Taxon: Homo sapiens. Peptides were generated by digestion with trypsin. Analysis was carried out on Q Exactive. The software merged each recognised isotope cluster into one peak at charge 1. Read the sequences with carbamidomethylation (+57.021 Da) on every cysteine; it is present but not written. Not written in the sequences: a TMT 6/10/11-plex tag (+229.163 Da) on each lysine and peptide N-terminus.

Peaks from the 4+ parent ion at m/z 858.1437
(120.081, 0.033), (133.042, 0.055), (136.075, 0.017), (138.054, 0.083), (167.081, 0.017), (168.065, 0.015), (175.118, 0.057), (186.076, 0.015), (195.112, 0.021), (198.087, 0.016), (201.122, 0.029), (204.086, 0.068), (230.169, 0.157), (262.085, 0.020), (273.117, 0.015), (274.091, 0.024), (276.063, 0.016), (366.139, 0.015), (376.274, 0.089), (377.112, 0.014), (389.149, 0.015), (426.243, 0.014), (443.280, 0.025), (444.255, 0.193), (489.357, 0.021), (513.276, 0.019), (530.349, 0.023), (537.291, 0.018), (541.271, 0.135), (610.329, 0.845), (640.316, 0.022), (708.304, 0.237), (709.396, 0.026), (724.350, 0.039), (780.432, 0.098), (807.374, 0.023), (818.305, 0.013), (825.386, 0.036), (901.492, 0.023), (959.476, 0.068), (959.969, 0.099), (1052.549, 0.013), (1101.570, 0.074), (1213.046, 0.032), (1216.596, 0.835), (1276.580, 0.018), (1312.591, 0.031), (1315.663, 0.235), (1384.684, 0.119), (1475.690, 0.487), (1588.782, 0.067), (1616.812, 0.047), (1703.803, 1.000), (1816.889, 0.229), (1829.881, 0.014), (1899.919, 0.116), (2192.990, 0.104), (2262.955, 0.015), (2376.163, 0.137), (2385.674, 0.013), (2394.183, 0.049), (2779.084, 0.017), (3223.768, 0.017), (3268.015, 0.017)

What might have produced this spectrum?
GREETVAEDVCIDLTCDSGSQAVPS[Phospho]PATR - 0.98

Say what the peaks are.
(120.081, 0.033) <unknown>, (133.042, 0.055) <C(cam) immonium>, (136.075, 0.017) <unknown>, (138.054, 0.083) <unknown>, (167.081, 0.017) <unknown>, (168.065, 0.015) <unknown>, (175.118, 0.057) <y1>, (186.076, 0.015) <unknown>, (195.112, 0.021) <unknown>, (198.087, 0.016) <unknown>, (201.122, 0.029) <int. TV>, (204.086, 0.068) <unknown>, (230.169, 0.157) <whole tag>, (262.085, 0.020) <int. TC>, (273.117, 0.015) <int. GSQ>, (274.091, 0.024) <unknown>, (276.063, 0.016) <int. CD>, (366.139, 0.015) <unknown>, (376.274, 0.089) <unknown>, (377.112, 0.014) <int. TCD>, (389.149, 0.015) <int. CID>, (426.243, 0.014) <y4-H2O>, (443.280, 0.025) <unknown>, (444.255, 0.193) <y4>, (489.357, 0.021) <unknown>, (513.276, 0.019) <y5-H3PO4>, (530.349, 0.023) <unknown>, (537.291, 0.018) <unknown>, (541.271, 0.135) <unknown>, (610.329, 0.845) <y6-H3PO4>, (640.316, 0.022) <unknown>, (708.304, 0.237) <y6>, (709.396, 0.026) <y7-H3PO4>, (724.350, 0.039) <unknown>, (780.432, 0.098) <y8-H3PO4>, (807.374, 0.023) <y7>, (818.305, 0.013) <unknown>, (825.386, 0.036) <unknown>, (901.492, 0.023) <b6>, (959.476, 0.068) <b15 2+>, (959.969, 0.099) <unknown>, (1052.549, 0.013) <y11-H3PO4>, (1101.570, 0.074) <b8>, (1213.046, 0.032) <unknown>, (1216.596, 0.835) <b9>, (1276.580, 0.018) <b21 2+>, (1312.591, 0.031) <unknown>, (1315.663, 0.235) <b10>, (1384.684, 0.119) <unknown>, (1475.690, 0.487) <b11>, (1588.782, 0.067) <b12>, (1616.812, 0.047) <unknown>, (1703.803, 1.000) <b13>, (1816.889, 0.229) <b14>, (1829.881, 0.014) <unknown>, (1899.919, 0.116) <b15-H2O>, (2192.990, 0.104) <b17>, (2262.955, 0.015) <unknown>, (2376.163, 0.137) <unknown>, (2385.674, 0.013) <unknown>, (2394.183, 0.049) <unknown>, (2779.084, 0.017) <unknown>, (3223.768, 0.017) <unknown>, (3268.015, 0.017) <unknown>